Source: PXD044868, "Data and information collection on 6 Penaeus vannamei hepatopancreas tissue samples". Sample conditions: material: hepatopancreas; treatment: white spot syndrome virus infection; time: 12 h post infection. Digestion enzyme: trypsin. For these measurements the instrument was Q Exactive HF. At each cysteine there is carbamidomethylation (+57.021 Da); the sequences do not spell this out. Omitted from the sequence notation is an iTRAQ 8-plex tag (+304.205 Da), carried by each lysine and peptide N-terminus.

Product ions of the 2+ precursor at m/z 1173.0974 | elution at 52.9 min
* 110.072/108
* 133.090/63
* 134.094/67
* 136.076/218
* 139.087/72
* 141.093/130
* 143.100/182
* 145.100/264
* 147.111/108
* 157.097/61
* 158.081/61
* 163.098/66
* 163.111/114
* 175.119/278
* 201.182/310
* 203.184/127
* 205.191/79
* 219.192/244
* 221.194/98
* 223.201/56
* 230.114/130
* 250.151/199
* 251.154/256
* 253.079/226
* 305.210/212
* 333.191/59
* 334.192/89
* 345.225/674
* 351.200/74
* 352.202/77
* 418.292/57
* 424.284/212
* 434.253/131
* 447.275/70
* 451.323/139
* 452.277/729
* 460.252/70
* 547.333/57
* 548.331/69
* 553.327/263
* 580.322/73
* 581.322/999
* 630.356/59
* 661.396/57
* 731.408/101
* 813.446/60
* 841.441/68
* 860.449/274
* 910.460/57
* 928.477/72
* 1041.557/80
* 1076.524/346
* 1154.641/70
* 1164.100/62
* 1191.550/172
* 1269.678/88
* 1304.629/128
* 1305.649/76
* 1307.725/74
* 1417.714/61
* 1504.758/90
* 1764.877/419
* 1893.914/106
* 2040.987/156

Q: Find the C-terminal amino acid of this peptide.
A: Arginine, symbol R.

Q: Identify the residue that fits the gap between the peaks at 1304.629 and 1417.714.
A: The step is 113.085; leucine or isoleucine (L/I) has residue mass 113.084 and matches it.

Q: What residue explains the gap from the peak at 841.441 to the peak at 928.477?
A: The gap is 87.036, which matches serine (S), residue mass 87.032.

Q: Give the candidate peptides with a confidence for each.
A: FEPYSLIDTDETAVN(deam)AVR
Posterior probability: 99%

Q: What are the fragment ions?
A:
* 136.076 = imm(Y)
* 175.119 = y1
* 345.225 = y3
* 424.284 = a1
* 452.277 = b1
* 460.252 = y4
* 553.327 = a2
* 581.322 = b2
* 630.356 = y6
* 731.408 = y7
* 813.446 = a4
* 841.441 = b4
* 860.449 = y8
* 910.460 = b5-H2O
* 928.477 = b5
* 1041.557 = b6
* 1076.524 = y10
* 1154.641 = b7
* 1164.100 = precursor-H2O++
* 1191.550 = y11
* 1269.678 = b8
* 1304.629 = y12
* 1417.714 = y13
* 1504.758 = y14
* 1764.877 = y16
* 1893.914 = y17